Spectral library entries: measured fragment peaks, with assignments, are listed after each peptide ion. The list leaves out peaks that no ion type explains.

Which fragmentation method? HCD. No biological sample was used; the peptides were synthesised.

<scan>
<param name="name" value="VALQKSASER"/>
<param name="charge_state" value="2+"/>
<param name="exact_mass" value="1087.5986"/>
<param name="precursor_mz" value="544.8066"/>
<ms2>
<pt mz="989.528" intensity="7" ann="y9+"/>
<pt mz="918.496" intensity="30" ann="y8+"/>
<pt mz="805.416" intensity="56" ann="y7+"/>
<pt mz="788.391" intensity="21" ann="y7-NH3+"/>
<pt mz="787.401" intensity="9" ann="y7-H2O+"/>
<pt mz="677.357" intensity="95" ann="y6+"/>
<pt mz="660.329" intensity="18" ann="y6-NH3+"/>
<pt mz="659.342" intensity="3" ann="y6-H2O+"/>
<pt mz="549.262" intensity="100" ann="y5+"/>
<pt mz="535.801" intensity="3" ann="p-H2O++"/>
<pt mz="495.272" intensity="26" ann="y9++"/>
<pt mz="486.757" intensity="9" ann="y9-NH3++"/>
<pt mz="462.231" intensity="19" ann="y4+"/>
<pt mz="459.753" intensity="17" ann="y8++"/>
<pt mz="403.210" intensity="9" ann="y7++"/>
<pt mz="394.700" intensity="25" ann="y7-NH3++"/>
<pt mz="394.207" intensity="20" ann="y7-H2O++"/>
<pt mz="391.192" intensity="6" ann="y3+"/>
<pt mz="339.181" intensity="5" ann="y6++"/>
<pt mz="313.187" intensity="6" ann="ALQ internal"/>
<pt mz="284.197" intensity="12" ann="b3+"/>
<pt mz="242.150" intensity="23" ann="LQ internal"/>
<pt mz="185.128" intensity="7" ann="AL internal"/>
<pt mz="175.119" intensity="39" ann="y1+"/>
<pt mz="171.113" intensity="53" ann="b2+"/>
<pt mz="158.092" intensity="4" ann="y1-NH3+"/>
<pt mz="157.133" intensity="9" ann="AL-CO internal"/>
<pt mz="153.102" intensity="5" ann="b2-H2O+"/>
<pt mz="143.118" intensity="20" ann="a2+"/>
<pt mz="102.054" intensity="6" ann="imm. E"/>
<pt mz="101.071" intensity="16" ann="imm. Q"/>
</ms2>
</scan>
ID confidence: confident

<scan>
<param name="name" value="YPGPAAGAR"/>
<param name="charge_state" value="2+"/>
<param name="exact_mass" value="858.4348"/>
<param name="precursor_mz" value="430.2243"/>
<ms2>
<pt mz="696.379" intensity="9" ann="y8+"/>
<pt mz="599.326" intensity="38" ann="y7+"/>
<pt mz="542.305" intensity="11" ann="y6+"/>
<pt mz="445.252" intensity="4" ann="y5+"/>
<pt mz="421.220" intensity="7" ann="p-H2O++"/>
<pt mz="374.215" intensity="3" ann="y4+"/>
<pt mz="348.693" intensity="100" ann="y8++"/>
<pt mz="318.145" intensity="6" ann="b3+"/>
<pt mz="303.178" intensity="3" ann="y3+"/>
<pt mz="300.167" intensity="15" ann="y7++"/>
<pt mz="271.656" intensity="7" ann="y6++"/>
<pt mz="261.123" intensity="13" ann="b2+"/>
<pt mz="233.128" intensity="12" ann="a2+"/>
<pt mz="226.119" intensity="1" ann="GPA internal"/>
<pt mz="155.082" intensity="3" ann="PG internal"/>
<pt mz="136.076" intensity="9" ann="imm. Y"/>
</ms2>
</scan>
ID confidence: confident

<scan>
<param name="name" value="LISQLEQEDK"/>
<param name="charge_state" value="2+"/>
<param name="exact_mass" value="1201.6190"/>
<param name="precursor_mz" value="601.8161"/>
<ms2>
<pt mz="1089.543" intensity="6" ann="y9+"/>
<pt mz="976.455" intensity="73" ann="y8+"/>
<pt mz="889.428" intensity="5" ann="y7+"/>
<pt mz="872.399" intensity="5" ann="y7-NH3+"/>
<pt mz="761.370" intensity="23" ann="y6+"/>
<pt mz="648.284" intensity="16" ann="y5+"/>
<pt mz="630.276" intensity="6" ann="y5-H2O+"/>
<pt mz="593.302" intensity="6" ann="p-NH3++"/>
<pt mz="519.241" intensity="10" ann="y4+"/>
<pt mz="502.216" intensity="5" ann="y4-NH3+"/>
<pt mz="501.231" intensity="4" ann="y4-H2O+"/>
<pt mz="442.270" intensity="4" ann="b4+"/>
<pt mz="391.183" intensity="4" ann="y3+"/>
<pt mz="373.174" intensity="7" ann="y3-H2O+"/>
<pt mz="329.183" intensity="9" ann="ISQ internal"/>
<pt mz="262.139" intensity="13" ann="y2+"/>
<pt mz="243.134" intensity="9" ann="LE internal"/>
<pt mz="242.149" intensity="10" ann="QL internal"/>
<pt mz="227.175" intensity="31" ann="b2+"/>
<pt mz="216.098" intensity="16" ann="SQ internal"/>
<pt mz="201.124" intensity="5" ann="IS internal"/>
<pt mz="199.180" intensity="100" ann="a2+"/>
<pt mz="173.128" intensity="7" ann="IS-CO internal"/>
<pt mz="147.113" intensity="14" ann="y1+"/>
<pt mz="129.102" intensity="22" ann="y1-H2O+"/>
<pt mz="101.071" intensity="4" ann="imm. Q"/>
</ms2>
</scan>
ID confidence: confident

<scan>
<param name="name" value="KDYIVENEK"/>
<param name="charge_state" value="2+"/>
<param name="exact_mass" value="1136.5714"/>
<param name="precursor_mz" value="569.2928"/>
<ms2>
<pt mz="1009.486" intensity="36" ann="y8+"/>
<pt mz="991.479" intensity="5" ann="b8+"/>
<pt mz="894.459" intensity="16" ann="y7+"/>
<pt mz="862.433" intensity="1" ann="b7+"/>
<pt mz="748.388" intensity="4" ann="b6+"/>
<pt mz="731.394" intensity="7" ann="y6+"/>
<pt mz="619.341" intensity="7" ann="b5+"/>
<pt mz="618.311" intensity="16" ann="y5+"/>
<pt mz="560.783" intensity="100" ann="p-NH3++"/>
<pt mz="560.291" intensity="17" ann="p-H2O++"/>
<pt mz="520.279" intensity="8" ann="b4+"/>
<pt mz="519.242" intensity="10" ann="y4+"/>
<pt mz="503.253" intensity="1" ann="b4-NH3+"/>
<pt mz="501.227" intensity="1" ann="y4-H2O+"/>
<pt mz="492.280" intensity="2" ann="a4+"/>
<pt mz="407.194" intensity="5" ann="b3+"/>
<pt mz="390.204" intensity="8" ann="y3+"/>
<pt mz="389.185" intensity="1" ann="b3-H2O+"/>
<pt mz="373.175" intensity="1" ann="y3-NH3+"/>
<pt mz="276.157" intensity="3" ann="y2+"/>
<pt mz="258.146" intensity="1" ann="y2-H2O+"/>
<pt mz="244.130" intensity="18" ann="b2+"/>
<pt mz="227.103" intensity="4" ann="b2-NH3+"/>
<pt mz="226.119" intensity="9" ann="b2-H2O+"/>
<pt mz="147.113" intensity="9" ann="y1+"/>
<pt mz="130.087" intensity="2" ann="y1-NH3+"/>
<pt mz="129.103" intensity="62" ann="y1-H2O+"/>
</ms2>
</scan>
ID confidence: confident